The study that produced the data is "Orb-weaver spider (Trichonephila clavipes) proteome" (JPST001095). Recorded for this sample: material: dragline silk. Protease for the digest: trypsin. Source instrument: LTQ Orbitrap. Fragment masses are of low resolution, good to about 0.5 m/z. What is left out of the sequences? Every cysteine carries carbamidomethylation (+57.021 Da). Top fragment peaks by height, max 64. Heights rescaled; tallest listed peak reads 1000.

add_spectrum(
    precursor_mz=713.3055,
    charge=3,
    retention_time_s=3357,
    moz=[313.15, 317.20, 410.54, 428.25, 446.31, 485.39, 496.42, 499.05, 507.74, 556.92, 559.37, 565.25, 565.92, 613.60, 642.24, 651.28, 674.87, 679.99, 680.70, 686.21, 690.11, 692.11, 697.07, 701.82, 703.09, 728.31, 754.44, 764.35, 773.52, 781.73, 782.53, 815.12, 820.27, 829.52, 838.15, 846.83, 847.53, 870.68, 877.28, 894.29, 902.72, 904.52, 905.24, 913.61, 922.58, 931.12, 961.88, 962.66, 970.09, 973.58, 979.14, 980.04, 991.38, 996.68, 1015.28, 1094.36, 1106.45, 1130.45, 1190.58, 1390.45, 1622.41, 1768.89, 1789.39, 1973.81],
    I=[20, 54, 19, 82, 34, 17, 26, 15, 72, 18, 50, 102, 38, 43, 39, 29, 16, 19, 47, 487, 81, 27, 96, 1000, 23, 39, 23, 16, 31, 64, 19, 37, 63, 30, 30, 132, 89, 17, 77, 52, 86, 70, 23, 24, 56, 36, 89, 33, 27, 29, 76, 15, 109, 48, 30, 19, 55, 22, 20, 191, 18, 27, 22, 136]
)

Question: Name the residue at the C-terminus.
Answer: Lysine, written K.

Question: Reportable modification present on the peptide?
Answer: Reportable modification: yes; oxidation on M15.

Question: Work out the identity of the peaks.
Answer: 317.20 y(3), 559.37 y(5), 820.27 y(7), 877.28 y(8), 991.38 y(9), 496.42 y(9)^2, 1106.45 y(10), 697.07 y(13)^2, 754.44 y(14)^2, 904.52 y(17)^2, 961.88 y(18)^2, 313.15 b(3)-H2O, 728.31 b(7)-H2O, 1015.28 b(10)-NH3, 507.74 b(10)-H2O^2, 1973.81 b(19)-H2O, 428.25 y(4)-H2O or b(4)-H2O, 565.25 b(11)-H2O^2 or y(16)^3, 846.83 y(16)^2 or b(16)^2, 902.72 b(17)-NH3^2 or b(17)-H2O^2

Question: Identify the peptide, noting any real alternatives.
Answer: QSDDGKDGNDDNGNM[Oxidation]LEGLK (very high)

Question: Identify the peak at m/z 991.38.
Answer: The identity of the m/z 991.38 peak is y(9): the last 9 residues (NGNMLEGLK), charge 1+.

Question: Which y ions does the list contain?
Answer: y3, y5, y7, y8, y9, y10, y13, y14, y17 and y18.

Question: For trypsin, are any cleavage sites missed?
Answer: missed=1; after K6.

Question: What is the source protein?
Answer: Spider silk-constituting element SpiCE-NMi1 (SpiCE-NMi1, A0A8X6WI55), residues 645 to 664.